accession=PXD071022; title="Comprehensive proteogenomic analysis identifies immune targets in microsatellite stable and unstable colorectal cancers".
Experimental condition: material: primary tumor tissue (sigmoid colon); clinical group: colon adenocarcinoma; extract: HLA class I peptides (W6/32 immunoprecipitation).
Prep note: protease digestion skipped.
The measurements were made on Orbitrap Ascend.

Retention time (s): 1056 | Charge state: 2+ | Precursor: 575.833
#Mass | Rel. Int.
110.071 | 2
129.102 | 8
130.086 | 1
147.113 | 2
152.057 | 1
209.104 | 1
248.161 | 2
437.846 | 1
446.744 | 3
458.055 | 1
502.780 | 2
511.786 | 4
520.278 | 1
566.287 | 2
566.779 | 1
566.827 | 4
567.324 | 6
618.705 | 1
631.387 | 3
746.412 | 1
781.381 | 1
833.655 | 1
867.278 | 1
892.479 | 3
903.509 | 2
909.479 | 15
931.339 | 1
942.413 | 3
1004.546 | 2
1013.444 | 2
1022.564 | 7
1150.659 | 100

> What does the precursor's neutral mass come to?
1149.651 Da, calculated as (m/z − 1.00728) × 2.

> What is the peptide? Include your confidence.
KIYDRQVTK - 0.99

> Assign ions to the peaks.
y1 at 147.113; y2 at 248.161; y5 at 631.387; y6 at 746.412; y7 at 909.479; y8 at 1022.564; y8^2 at 511.786; b4 at 520.278; b7 at 903.509; b8 at 1004.546; b8^2 at 502.780; y1-H2O at 129.102; y1-NH3 at 130.086; precursor-H2O^2 at 566.827; precursor-NH3^2 at 567.324; precursor at 1150.659

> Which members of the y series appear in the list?
y1, y2, y5, y6, y7 and y8.